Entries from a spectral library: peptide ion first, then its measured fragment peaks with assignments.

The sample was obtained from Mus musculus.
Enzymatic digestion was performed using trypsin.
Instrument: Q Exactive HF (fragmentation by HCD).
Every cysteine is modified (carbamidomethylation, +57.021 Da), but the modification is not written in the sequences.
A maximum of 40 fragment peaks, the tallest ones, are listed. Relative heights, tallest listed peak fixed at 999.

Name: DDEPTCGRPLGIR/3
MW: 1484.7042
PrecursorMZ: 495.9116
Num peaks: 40
110.072 356
119.082 134
120.081 341
129.102 806
130.086 154
136.076 322
142.032 102
143.118 245 internal-LG-CO
147.113 211
158.093 174 y(1)-NH3
159.076 130
159.113 190
167.045 140
171.113 221 internal-LG
173.092 118
175.119 784 y(1)
181.097 117 internal-PT-H2O
183.113 121
185.056 999
199.108 122 internal-PT
201.124 109
203.066 579 a(2)
231.061 593 b(2)
232.112 111
240.134 144
243.182 99
258.145 107
364.177 96
464.762 188 y(8)(2+)
515.285 258 y(9)(2+)
555.300 107 y(10)-NH3(2+)
555.362 473 y(5)
563.812 819 y(10)(2+)
602.301 207
619.323 327 y(11)-H2O(2+)
749.369 120
751.458 209 y(7)-NH3
911.489 226 y(8)-NH3
924.508 106
1012.537 137 y(9)-NH3
Conf.: confident, 99%

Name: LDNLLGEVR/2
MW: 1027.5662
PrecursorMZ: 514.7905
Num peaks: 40
110.072 262
116.071 259
120.081 470
129.103 640
130.087 123
136.076 361
143.118 184 internal-LG-CO
147.113 170
158.093 177 y(1)-NH3
171.113 194 internal-LG
175.119 579 y(1)
183.113 222
185.165 999
187.072 190 internal-GE
199.181 186
200.140 208
201.124 252 a(2)
213.160 374
229.119 329 b(2)
230.077 148 internal-DN
235.119 231
244.093 151
248.161 222
257.161 139 y(2)-NH3
274.188 652 y(2)
300.156 132 internal-LGE
315.167 190 a(3)
343.161 505 b(3)
361.245 240
411.225 151
428.251 328 a(4)
456.245 165 b(4)
460.252 658 y(4)
517.336 139
573.336 803 y(5)
686.421 147 y(6)
703.400 569
800.464 387 y(7)
816.483 365
915.496 191 y(8)
Conf.: confident, 99%

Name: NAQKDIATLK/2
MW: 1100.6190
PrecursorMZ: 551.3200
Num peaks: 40
110.072 56
120.081 999
129.103 813 y(1)-H2O
130.087 344 y(1)-NH3
131.118 147
147.113 552 y(1)
157.097 147
158.093 149 a(2)
175.119 231
176.107 56
208.097 55
221.129 204
230.150 196
231.113 64
242.150 68
248.161 886
249.124 278
255.145 128
258.145 90
259.144 150
260.197 67 y(2)
304.166 303
317.193 59
322.188 63 y(6)-NH3(2+)
343.209 123
359.208 64
377.219 208
387.203 57
395.229 686
405.214 161
416.262 98
494.298 63 y(9)(2+)
533.309 164
545.305 123
660.394 57 y(6)
674.348 71
745.385 139
788.490 69 y(7)
860.412 343
971.445 67
Conf.: confident, 99%